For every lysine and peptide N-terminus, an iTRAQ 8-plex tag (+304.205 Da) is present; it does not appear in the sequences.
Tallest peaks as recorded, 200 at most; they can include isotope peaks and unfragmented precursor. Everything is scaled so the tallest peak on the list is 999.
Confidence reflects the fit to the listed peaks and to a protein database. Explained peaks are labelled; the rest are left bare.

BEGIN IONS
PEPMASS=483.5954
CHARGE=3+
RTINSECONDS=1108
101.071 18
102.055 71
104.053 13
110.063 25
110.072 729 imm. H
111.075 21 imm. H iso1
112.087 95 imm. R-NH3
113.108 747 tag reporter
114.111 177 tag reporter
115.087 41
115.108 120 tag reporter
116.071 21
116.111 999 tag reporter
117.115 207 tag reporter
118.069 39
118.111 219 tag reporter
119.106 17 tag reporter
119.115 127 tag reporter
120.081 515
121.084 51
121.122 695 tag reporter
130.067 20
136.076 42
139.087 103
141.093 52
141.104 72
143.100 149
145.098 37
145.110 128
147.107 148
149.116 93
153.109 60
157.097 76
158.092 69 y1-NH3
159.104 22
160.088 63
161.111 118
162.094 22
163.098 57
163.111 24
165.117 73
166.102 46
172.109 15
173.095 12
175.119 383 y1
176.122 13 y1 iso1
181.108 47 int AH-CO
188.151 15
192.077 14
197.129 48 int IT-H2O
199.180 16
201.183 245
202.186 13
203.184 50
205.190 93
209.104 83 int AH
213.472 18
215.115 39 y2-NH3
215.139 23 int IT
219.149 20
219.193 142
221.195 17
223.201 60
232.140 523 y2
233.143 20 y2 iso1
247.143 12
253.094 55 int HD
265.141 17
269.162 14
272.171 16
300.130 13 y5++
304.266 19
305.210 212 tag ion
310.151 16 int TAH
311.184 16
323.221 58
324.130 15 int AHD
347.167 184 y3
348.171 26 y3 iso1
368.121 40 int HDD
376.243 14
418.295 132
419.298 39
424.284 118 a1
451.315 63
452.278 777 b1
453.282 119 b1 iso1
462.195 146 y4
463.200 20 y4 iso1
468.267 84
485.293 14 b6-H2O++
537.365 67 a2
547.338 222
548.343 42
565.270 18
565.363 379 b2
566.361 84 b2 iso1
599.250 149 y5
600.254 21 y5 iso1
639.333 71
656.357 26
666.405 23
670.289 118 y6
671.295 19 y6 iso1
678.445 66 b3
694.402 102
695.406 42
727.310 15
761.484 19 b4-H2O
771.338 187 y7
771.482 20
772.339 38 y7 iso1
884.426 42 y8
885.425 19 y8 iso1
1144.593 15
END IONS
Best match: FIITAHDDGR [0.99]
Formula: C57[13C]7H101N18[15N]O19
Calculated mass: 1447.7726 Da
Share of listed intensity explained: 68%
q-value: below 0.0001
Species: Acanthochromis polyacanthus
Observed mass: 1447.764 Da

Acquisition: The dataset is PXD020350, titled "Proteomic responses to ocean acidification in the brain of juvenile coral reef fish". Source species: Acanthochromis polyacanthus. The sample: material: whole brain; time: juvenile, 5 weeks old; extract: protein, tryptic peptides, SCX fractionated; mixed channels: control and elevated CO2 (short-term, long-term, inter-generational) for sensitive and tolerant parental phenotypes. The peptides come from proteins digested with trypsin. The measurements were made on Q Exactive HF.